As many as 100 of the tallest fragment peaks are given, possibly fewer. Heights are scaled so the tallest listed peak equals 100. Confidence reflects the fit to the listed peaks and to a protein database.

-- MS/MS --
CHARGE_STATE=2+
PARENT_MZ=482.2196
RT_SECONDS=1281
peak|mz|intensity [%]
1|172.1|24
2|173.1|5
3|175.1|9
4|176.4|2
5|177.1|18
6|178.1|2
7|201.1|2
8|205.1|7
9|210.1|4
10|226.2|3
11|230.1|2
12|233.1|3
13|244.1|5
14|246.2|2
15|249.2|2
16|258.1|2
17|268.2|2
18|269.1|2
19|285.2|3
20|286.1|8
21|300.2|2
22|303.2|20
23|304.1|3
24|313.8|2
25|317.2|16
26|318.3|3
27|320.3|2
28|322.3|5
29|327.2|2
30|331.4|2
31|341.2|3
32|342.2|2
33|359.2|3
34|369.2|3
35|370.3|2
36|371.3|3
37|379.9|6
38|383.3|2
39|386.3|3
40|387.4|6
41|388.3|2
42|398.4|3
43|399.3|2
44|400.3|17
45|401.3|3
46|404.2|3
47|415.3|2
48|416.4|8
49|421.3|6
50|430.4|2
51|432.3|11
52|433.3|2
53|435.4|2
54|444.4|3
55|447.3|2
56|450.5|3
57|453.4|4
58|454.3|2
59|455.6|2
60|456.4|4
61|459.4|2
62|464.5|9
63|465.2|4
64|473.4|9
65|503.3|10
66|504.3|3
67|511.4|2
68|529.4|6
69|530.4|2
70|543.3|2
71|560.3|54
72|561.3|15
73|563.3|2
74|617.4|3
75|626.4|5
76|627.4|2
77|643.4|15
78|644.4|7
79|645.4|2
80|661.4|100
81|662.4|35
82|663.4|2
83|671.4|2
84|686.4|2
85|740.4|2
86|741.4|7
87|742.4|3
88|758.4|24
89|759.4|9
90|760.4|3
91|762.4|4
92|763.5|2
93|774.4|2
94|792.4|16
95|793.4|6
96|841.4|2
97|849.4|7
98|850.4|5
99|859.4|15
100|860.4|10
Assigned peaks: y1 at 175.1, y3 at 317.2, y4 at 432.3, y5 at 503.3, y6 at 560.3, y7 at 661.4, y8 at 792.4, y9 at 849.4, b2 at 172.1, b3 at 303.2, b4 at 404.2, y3-NH3 at 300.2, y7-H2O at 643.4, y9-H2O++ at 416.4, b3-H2O at 285.2, b3-NH3 at 286.1, b4-H2O at 386.3, p-H2O++ at 473.4, y6 iso1 at 561.3, y7 iso1 at 662.4, y8 iso1 at 793.4
Match: NGMTGADAAR
Probability correct: 0.99
Could also be: nothing close
Modifications: none; Calculated monoisotopic mass: 962.4240 Da; Precursor error: +0.7 ppm; Matched intensity: 55%; Backbone bonds with an ion: 8 of 9; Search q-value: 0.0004; Order not fixed by the main ion series: none

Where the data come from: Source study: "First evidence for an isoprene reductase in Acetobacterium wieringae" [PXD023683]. Sample conditions: organism: enrichment culture (Acetobacterium wieringae and Comamonas sp.); material: cells; medium: H2/bicarbonate minimal medium; treatment: no isoprene; time: 10 days. Protease for the digest: trypsin. Acquisition: HCD on Orbitrap Fusion Lumos. Fragment masses are of low resolution, good to about 0.5 m/z.